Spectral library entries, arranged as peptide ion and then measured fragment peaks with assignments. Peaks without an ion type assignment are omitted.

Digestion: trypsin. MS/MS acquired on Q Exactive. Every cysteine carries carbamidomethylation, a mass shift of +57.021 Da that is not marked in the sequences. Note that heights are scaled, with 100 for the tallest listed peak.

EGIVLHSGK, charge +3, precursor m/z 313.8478
102.056[8][a1] 110.072[67][imm. H] 129.102[26][y1-H2O]
130.087[14][y1-NH3] 143.118[59][GI-CO internal] 147.113[18][y1]
169.061[17][b2-H2O] 171.113[8][GI internal] 185.165[39][IV-CO internal]
186.124[4][y2-H2O] 197.104[3][HS-CO internal] 204.135[15][y2]
213.160[8][IV internal] 223.156[8][LH-CO internal] 225.099[33][HS internal]
251.150[35][LH internal] 282.119[9][HSG internal] 291.167[62][y3]
338.182[7][LHS internal] 350.220[15][VLH internal] 410.215[30][y4-H2O]
428.226[100][y4] 437.251[3][VLHS internal] 523.299[9][y5-H2O]
541.310[57][y5] 640.381[25][y6]
Probability correct: 99%

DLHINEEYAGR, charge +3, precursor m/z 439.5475
102.056[47][imm. E] 110.072[82][imm. H] 112.088[7][imm. R-NH3]
136.076[100][imm. Y] 158.093[27][y1-NH3] 175.119[36][y1]
201.124[16][a2] 215.114[17][y2-NH3] 223.157[10][LH-CO internal]
232.141[27][y2] 251.152[16][LH internal] 286.151[8][y3-NH3]
303.178[64][y3] 348.166[12][b3-H2O] 366.179[68][b3]
466.243[62][y4] 479.262[18][b4] 593.306[14][b5]
722.346[12][b6]
Probability correct: 99%

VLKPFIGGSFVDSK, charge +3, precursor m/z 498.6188
101.108[3][imm. K] 120.082[100][imm. F] 129.103[94][y1-H2O]
130.087[11][y1-NH3] 147.113[22][y1] 185.165[32][a2]
207.113[21][SF-CO internal] 213.160[9][b2] 216.134[6][y2-H2O]
234.146[49][y2] 235.109[12][SF internal] 242.187[4][LK internal]
245.129[30][PF internal] 349.174[21][y3] 358.213[4][PFI internal]
373.224[8][KPF internal] 448.239[13][y4] 486.308[4][LKPF internal]
585.375[10][b5] 595.310[4][y5] 682.349[3][y6]
739.364[4][y7] 796.387[22][y8] 909.474[5][y9]
Probability correct: 99%